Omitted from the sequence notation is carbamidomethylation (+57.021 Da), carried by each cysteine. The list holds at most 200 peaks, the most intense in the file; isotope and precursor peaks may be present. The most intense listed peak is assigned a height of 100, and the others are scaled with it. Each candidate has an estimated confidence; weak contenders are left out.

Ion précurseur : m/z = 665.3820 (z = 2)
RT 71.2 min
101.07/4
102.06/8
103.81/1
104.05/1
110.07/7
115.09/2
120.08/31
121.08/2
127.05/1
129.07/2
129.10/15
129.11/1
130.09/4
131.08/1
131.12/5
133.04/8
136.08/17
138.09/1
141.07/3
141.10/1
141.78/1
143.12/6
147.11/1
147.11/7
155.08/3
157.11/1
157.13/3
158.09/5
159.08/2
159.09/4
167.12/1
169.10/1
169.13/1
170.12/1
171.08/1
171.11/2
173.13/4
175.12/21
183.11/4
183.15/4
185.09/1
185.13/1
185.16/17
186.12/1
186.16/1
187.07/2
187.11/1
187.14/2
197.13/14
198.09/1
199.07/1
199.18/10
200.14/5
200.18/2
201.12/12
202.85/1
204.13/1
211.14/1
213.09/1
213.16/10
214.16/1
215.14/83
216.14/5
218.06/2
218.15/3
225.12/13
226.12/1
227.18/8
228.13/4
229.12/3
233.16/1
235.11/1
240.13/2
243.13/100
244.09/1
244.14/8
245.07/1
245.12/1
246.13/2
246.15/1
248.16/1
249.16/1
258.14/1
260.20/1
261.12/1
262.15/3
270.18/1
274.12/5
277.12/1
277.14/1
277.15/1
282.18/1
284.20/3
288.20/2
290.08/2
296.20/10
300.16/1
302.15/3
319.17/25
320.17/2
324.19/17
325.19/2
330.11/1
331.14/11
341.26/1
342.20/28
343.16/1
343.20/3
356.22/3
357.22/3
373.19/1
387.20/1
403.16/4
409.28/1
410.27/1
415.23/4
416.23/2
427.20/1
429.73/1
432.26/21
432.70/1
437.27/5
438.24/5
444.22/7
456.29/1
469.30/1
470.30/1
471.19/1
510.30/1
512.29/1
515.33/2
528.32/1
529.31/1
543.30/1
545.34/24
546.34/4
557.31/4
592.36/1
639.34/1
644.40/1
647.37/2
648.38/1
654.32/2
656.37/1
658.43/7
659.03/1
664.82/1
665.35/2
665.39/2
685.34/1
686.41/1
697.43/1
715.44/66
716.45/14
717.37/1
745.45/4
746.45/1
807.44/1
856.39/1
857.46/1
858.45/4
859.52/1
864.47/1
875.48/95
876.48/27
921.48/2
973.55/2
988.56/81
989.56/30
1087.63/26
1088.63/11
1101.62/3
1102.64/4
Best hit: ELVLCGLLLGSR
Conf.: very strong, 99%
Elemental formula: C58H104N16O17S
Monoisotopic mass: 1328.7486 Da
Matched intensity: 74%
Organism: Phaeodactylum tricornutum
Matched peaks:
ion	m/z
a1	102.06
imm C(cam)	133.04
int GL-CO	143.12
y1-H2O	157.11
y1-NH3	158.09
int GL	171.11
y1	175.12
int LV-CO	185.16
int LL-CO	199.18
int LL-CO isotope	200.18
int LV	213.16
a2	215.14
a2 isotope	216.14
int CG	218.06
b2-H2O	225.12
b2-H2O isotope	226.12
int LL	227.18
int LGS-H2O	240.13
b2	243.13
b2 isotope	244.14
y2-NH3	245.12
int LC-CO	246.13
int LGS	258.14
y2	262.15
int LC	274.12
int GLL	284.20
y3-NH3	302.15
y3	319.17
b3-H2O	324.19
int LCG	331.14
b3	342.20
b3 isotope	343.20
y4-NH3	415.23
y4-NH3 isotope	416.23
y8-NH3 2+	429.73
y4	432.26
b4-H2O	437.27
y8 2+	438.24
int LCGL	444.22
y5-NH3	528.32
y5	545.34
y5 isotope	546.34
parent-H2O 2+	656.37
y6	658.43
y7-H2O	697.43
y7	715.44
y7 isotope	716.45
y8-H2O	857.46
y8-NH3	858.45
y8	875.48
y8 isotope	876.48
y9	988.56
y9 isotope	989.56
y10	1087.63
y10 isotope	1088.63

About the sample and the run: Source species: Phaeodactylum tricornutum. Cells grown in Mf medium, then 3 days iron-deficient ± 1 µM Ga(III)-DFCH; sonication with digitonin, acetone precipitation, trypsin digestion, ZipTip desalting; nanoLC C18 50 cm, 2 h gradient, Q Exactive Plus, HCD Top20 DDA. Sample details: material: cells. The digest was prepared with trypsin. Mass spectrometer used: Q Exactive Plus.